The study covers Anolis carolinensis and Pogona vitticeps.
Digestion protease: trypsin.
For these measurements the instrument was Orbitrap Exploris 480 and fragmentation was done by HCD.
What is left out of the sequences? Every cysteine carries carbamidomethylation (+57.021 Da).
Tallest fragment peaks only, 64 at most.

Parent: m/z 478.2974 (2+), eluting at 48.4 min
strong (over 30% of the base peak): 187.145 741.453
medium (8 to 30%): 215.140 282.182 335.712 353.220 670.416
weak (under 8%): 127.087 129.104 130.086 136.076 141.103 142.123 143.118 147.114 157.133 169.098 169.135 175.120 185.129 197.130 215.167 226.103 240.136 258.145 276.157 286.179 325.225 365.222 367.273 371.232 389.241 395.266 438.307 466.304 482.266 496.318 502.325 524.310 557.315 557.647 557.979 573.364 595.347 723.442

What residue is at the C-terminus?
Lysine [K].

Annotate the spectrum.
147.114 (y1 +K), 276.157 (y2 +E), 389.241 (y3 +I), 502.325 (y4 +L), 573.364 (y5 +A), 670.416 (y6 +P), 335.712 (y6 2+), 741.453 (y7 +A), 371.232 (y7 2+), 215.140 (b2 +TI), 286.179 (b3 +A), 129.104 (y1-H2O), 130.086 (y1-NH3), 258.145 (y2-H2O), 723.442 (y7-H2O), 197.130 (b2-H2O), 365.222 (b4-H2O), 187.145 (a2), 141.103 (int AP-CO), 157.133 (int IA-CO), 169.098 (int AP), 185.129 (int IA), 240.136 (int APA), 282.182 (int IAP), 353.220 (int IAPA), 395.266 (int PALI), 524.310 (int PALIE)

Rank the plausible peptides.
TIAPALIEK - 99%

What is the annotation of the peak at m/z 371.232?
What appears at m/z 371.232 is y7 2+, namely the last 7 residues (APALIEK), charge 2+.

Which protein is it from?
Beta-enolase (ENO3, A0ABM5EJR9, Pogona vitticeps), residues 72 to 80.

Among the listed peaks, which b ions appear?
b2 and b3.